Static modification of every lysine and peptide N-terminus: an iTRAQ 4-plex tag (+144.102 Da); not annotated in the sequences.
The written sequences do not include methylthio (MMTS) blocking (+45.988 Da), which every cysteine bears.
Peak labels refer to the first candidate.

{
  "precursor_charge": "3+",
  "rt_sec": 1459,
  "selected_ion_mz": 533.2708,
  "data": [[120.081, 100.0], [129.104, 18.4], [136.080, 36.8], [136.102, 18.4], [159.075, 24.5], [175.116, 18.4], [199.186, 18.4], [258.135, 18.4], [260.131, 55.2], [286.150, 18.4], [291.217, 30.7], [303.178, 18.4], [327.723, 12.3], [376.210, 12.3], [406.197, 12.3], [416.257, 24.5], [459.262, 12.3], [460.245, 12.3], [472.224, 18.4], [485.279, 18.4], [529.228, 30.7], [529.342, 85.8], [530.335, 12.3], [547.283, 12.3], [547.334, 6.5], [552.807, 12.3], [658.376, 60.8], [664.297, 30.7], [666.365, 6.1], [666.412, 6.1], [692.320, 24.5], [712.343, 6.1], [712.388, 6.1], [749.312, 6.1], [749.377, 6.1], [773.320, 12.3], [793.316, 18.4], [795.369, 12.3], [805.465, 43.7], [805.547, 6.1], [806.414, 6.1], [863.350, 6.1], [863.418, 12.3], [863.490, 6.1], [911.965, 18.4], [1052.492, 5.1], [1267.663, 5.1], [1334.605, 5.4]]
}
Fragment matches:
mz,ion
175.116,y1
303.178,y2
416.257,y3
529.342,y4
658.376,y5
805.465,y6
260.131,b1
472.224,b3
529.228,b4
286.150,y2-NH3
120.081,Imm-F
Top candidate: DPDGYTFELIQR
ID confidence: almost certain, 99%
Next best: none close
PTMs: only the fixed ones; Elemental formula: C69[13C]3H108N17[15N]O23; Monoisotopic mass: 1596.7906 Da; Precursor error: -0.0 ppm; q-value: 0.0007; Protein: Lactoylglutathione lyase (COLO4_31789, A0A1R3H3J9); Protein's organism: Corchorus olitorius; Order not shown by the fragments: P2-D3, Y5-T6

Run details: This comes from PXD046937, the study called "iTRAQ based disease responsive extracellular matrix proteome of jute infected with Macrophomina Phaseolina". The analysed material came from Corchorus olitorius. The protein sample was treated with trypsin for digestion. Measured on TripleTOF 6600.